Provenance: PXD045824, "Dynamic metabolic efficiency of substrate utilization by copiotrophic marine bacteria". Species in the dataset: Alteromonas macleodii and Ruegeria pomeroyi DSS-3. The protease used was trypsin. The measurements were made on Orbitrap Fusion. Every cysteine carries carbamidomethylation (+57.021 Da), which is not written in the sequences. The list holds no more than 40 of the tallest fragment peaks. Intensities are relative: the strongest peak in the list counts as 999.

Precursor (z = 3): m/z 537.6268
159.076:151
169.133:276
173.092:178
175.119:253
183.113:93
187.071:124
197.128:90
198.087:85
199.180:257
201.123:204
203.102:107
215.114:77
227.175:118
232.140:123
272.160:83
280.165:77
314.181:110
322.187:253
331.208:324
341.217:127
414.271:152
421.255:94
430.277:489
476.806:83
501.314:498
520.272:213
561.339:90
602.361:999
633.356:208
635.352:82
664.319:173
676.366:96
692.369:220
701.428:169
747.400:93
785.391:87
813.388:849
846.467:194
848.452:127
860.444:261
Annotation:
* 169.133 = int. PV-CO
* 173.092 = int. TA
* 175.119 = y1
* 183.113 = int. VT-H2O
* 197.128 = int. PV
* 201.123 = int. VT
* 215.114 = y2-NH3
* 232.140 = y2
* 272.160 = int. VTA
* 314.181 = y3-NH3
* 322.187 = b3
* 331.208 = y3
* 421.255 = b4
* 430.277 = y4
* 501.314 = y5
* 602.361 = y6
* 701.428 = y7
* 785.391 = a8
* 813.388 = b8
Top candidate: LAHVDYGGPVTAVVGR
Est. probability: 99%
Modifications: none
Cleavages seen: 10 of 15
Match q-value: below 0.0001
From protein: Imidazole glycerol phosphate synthase subunit HisH (hisH, Q5LU93)
Protein positions: 168-183
Precursor neutral mass: 1609.859 Da
Stretches of unproven order: L1-H3, D5-G8